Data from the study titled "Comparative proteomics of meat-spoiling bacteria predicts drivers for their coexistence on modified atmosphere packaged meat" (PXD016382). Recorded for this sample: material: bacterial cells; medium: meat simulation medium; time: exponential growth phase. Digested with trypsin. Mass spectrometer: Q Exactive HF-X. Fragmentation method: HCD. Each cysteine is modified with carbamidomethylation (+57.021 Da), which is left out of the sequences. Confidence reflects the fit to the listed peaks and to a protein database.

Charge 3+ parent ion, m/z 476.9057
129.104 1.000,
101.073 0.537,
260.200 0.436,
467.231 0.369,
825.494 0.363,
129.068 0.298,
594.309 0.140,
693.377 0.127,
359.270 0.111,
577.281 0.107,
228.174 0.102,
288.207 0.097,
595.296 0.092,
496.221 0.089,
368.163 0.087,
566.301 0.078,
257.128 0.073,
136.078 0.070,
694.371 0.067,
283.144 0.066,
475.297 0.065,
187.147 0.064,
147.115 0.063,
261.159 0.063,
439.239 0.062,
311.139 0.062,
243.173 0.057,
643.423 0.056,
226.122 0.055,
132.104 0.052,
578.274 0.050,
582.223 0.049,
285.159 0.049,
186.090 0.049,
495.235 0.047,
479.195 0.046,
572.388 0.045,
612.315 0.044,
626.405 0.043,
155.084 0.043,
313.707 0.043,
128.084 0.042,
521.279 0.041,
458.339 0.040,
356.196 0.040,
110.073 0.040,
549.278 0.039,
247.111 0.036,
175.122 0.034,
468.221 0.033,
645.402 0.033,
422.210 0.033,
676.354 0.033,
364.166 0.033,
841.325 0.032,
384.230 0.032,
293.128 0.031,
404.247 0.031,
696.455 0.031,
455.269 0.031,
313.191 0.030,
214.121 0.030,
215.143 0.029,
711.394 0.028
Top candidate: VDDHDMAGLTLNK
Confidence in the match: 90%
Close rivals: none in contention
Chemical formula: C59H97N17O22S
Matched intensity: 22%
Bond coverage: 6 of 12
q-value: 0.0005
From protein: Peptidase S41 (CKN69_10255, A0A7Z8CY17)
Residues: 160-172
Organism: Carnobacterium divergens
Neutral mass: 1427.695 Da
Peak labels:
* 129.104 = y1-H2O
* 475.297 = y4
* 147.115 = y1
* 261.159 = y2
* 582.223 = b5
* 110.073 = Imm-H
* 645.402 = y6
* 841.325 = b8